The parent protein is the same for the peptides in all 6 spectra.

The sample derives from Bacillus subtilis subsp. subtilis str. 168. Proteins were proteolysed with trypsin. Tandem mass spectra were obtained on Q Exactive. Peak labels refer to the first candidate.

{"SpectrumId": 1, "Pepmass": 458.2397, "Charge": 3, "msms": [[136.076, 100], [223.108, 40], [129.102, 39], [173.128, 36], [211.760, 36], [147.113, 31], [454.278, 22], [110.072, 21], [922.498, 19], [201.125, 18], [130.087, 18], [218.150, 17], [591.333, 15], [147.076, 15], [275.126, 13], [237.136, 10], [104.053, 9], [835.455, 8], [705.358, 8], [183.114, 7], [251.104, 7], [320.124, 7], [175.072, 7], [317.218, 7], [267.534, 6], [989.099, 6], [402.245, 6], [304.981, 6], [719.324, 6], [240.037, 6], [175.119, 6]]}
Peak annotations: 104.05 [imm(M)], 110.07 [imm(H)], 129.10 [y1-H2O], 130.09 [y1-NH3], 136.08 [imm(Y)], 147.08 [int SS-CO], 147.11 [y1], 173.13 [a2], 175.07 [int SS], 183.11 [b2-H2O], 201.13 [b2], 218.15 [y2], 223.11 [int SY-CO], 237.14 [int HV], 251.10 [int SY], 275.13 [int HH], 317.22 [y3], 454.28 [y4], 591.33 [y5], 835.46 [y7], 922.50 [y8]
Match: ISSYSMLHHVAK (confident, 99%)

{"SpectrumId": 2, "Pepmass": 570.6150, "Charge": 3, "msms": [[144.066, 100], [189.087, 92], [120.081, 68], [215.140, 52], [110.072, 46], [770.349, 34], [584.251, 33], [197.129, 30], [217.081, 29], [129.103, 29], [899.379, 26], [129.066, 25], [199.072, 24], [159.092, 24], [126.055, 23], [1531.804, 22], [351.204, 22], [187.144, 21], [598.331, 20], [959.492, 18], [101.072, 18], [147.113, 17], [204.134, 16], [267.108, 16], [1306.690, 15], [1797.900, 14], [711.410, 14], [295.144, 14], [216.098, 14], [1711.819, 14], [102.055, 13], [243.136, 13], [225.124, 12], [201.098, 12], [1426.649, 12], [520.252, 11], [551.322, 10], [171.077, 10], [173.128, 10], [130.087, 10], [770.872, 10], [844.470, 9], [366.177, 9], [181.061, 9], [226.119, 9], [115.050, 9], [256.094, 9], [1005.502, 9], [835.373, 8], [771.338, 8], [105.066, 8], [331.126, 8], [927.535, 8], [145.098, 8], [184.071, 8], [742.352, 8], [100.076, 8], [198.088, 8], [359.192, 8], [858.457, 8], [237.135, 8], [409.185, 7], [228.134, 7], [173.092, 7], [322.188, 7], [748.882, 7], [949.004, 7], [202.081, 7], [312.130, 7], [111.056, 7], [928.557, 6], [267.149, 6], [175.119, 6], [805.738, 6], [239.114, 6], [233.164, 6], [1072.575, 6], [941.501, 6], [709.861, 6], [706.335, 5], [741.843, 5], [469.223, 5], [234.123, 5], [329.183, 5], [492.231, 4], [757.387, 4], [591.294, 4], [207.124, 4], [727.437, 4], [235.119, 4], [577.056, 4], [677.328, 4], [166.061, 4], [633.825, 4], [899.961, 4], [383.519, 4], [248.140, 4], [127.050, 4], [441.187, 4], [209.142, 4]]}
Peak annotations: 101.07 [a2], 110.07 [imm(H)], 111.06 [b2-H2O], 120.08 [imm(F)], 129.07 [b2], 129.10 [y1-H2O], 130.09 [y1-NH3], 147.11 [y1], 228.13 [b3], 329.18 [b4], 598.33 [y6], 633.83 [y11²⁺], 709.86 [y13-CH4SO²⁺], 711.41 [y7], 741.84 [y13²⁺], 835.37 [b8-NH3], 858.46 [y8], 1005.50 [y9]
Match: AGVTDNFFM(ox)IGGHSLK (confident, 99%)

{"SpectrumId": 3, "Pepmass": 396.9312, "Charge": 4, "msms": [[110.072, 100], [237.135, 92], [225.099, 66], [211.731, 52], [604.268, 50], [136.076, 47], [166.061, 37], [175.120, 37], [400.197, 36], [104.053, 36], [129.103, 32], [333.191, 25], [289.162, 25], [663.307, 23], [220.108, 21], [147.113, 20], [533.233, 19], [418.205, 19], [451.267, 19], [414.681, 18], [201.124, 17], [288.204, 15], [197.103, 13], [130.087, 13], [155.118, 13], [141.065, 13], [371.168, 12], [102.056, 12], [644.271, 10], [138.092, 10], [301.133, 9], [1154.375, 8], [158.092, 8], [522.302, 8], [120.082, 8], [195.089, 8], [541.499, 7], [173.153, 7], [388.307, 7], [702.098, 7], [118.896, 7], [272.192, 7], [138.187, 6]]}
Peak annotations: 102.06 [imm(E)], 110.07 [imm(H)], 136.08 [imm(Y)], 158.09 [y1-NH3], 175.12 [y1], 197.10 [int SH-CO], 201.12 [int IS], 225.10 [int SH], 237.14 [b2], 289.16 [y2], 371.17 [y6²⁺], 400.20 [b3], 414.68 [y7²⁺], 418.21 [y3], 533.23 [y4], 604.27 [y5], 644.27 [b5]
Match: VHYEDISHADENR (confident, 99%)

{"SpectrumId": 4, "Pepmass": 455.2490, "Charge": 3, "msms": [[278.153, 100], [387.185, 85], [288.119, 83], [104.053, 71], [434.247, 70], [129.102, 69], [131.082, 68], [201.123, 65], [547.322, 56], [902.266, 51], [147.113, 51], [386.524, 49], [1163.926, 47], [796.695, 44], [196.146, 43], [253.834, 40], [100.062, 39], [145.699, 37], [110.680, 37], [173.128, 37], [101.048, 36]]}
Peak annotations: 104.05 [imm(M)], 129.10 [y1-H2O], 131.08 [a2], 147.11 [y1], 173.13 [int SI-CO], 201.12 [int SI], 278.15 [y2], 288.12 [b3], 387.19 [b4], 434.25 [y4], 547.32 [y5]
Match: SAEVMVSILGVMK (confident, 99%)

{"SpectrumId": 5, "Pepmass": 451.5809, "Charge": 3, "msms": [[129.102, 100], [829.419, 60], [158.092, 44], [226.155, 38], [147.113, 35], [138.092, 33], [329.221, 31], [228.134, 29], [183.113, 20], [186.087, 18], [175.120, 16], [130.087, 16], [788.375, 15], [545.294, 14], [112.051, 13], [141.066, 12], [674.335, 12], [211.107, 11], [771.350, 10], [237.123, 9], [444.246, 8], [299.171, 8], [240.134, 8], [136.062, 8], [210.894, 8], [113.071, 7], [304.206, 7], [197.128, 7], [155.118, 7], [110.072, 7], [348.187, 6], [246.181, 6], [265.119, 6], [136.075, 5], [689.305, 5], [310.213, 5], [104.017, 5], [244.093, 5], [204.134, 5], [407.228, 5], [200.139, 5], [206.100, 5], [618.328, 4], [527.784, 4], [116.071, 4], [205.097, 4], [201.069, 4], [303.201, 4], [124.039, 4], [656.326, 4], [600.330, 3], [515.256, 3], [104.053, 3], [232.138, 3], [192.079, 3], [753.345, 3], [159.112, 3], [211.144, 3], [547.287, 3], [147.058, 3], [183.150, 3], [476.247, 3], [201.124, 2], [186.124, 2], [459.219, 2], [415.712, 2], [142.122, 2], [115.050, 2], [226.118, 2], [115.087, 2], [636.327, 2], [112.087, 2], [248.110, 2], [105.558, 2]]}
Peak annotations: 129.10 [y1-H2O], 130.09 [y1-NH3], 147.11 [y1], 158.09 [a2], 186.09 [b2], 186.12 [y2-H2O], 204.13 [y2], 299.17 [b3], 348.19 [y4], 459.22 [y5-NH3], 476.25 [y5], 527.78 [y11²⁺], 547.29 [y6], 829.42 [y9]
Match: NALPKPNAAQSGGK (confident, 99%)

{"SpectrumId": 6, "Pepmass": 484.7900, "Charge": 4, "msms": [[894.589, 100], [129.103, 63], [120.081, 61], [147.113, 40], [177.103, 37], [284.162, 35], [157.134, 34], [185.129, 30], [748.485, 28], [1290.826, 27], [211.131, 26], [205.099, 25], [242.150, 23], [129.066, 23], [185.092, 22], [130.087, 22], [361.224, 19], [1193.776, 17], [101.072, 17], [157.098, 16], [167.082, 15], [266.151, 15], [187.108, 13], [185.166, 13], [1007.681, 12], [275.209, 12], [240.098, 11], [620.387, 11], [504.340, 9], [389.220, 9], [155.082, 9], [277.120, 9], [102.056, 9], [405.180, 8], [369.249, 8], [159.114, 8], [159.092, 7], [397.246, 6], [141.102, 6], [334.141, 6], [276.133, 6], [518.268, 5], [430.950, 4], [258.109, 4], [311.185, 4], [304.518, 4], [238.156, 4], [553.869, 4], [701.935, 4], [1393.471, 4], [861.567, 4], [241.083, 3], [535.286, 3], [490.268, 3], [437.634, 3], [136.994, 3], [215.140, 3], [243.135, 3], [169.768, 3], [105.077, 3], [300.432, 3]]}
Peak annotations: 101.07 [imm(Q)], 102.06 [imm(E)], 120.08 [imm(F)], 129.07 [int AG], 129.10 [y1-H2O], 130.09 [y1-NH3], 147.11 [y1], 155.08 [int PG], 157.10 [int PS-CO], 157.13 [a2], 159.11 [int SV-CO], 167.08 [int PS-H2O], 177.10 [int GF-CO], 185.09 [int PS], 185.13 [b2], 187.11 [int SV], 205.10 [int GF], 240.10 [int EQ-H2O], 242.15 [b3], 258.11 [int EQ], 266.15 [int PSV-H2O], 275.21 [y2], 276.13 [int AGF], 277.12 [int FE], 284.16 [int PSV], 311.19 [int PGR], 334.14 [int GFE], 361.22 [a4], 389.22 [b4], 397.25 [int PSVL], 405.18 [int FEQ], 430.95 [y12³⁺], 504.34 [y9²⁺], 620.39 [int PGRLPV], 894.59 [y8], 1007.68 [y9], 1193.78 [y11], 1290.83 [y12]
Match: LAGFEQPSVLPGRLPVKK (confident, 99%)

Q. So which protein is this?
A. Surfactin synthase subunit 2 (srfAB, Q04747).